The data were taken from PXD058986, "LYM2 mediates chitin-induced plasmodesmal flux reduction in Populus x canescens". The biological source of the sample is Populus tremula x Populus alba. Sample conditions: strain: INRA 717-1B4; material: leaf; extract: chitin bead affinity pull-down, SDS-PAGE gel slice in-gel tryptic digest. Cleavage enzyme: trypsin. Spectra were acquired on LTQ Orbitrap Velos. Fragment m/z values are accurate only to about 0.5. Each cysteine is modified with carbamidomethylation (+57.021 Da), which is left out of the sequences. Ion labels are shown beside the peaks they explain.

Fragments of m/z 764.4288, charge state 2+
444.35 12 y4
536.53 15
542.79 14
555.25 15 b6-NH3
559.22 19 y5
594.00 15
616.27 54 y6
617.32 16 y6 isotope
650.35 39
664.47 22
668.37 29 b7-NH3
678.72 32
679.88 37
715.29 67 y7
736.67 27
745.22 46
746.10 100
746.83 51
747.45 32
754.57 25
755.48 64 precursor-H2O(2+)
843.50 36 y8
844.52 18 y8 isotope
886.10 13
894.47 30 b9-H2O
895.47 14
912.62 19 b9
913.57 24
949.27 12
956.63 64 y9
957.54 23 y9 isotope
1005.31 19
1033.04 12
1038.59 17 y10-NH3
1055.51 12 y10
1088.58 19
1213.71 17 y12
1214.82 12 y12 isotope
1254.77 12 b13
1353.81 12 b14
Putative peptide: VNTGTVLQVGDGIVR
Confidence: secure, 99%
Chemical formula: C65H114N20O22
Intensity explained: 49%
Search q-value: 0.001
Protein: ATP synthase subunit alpha, chloroplastic (atpA, A0A0N9PWF4)
Protein positions: 27-41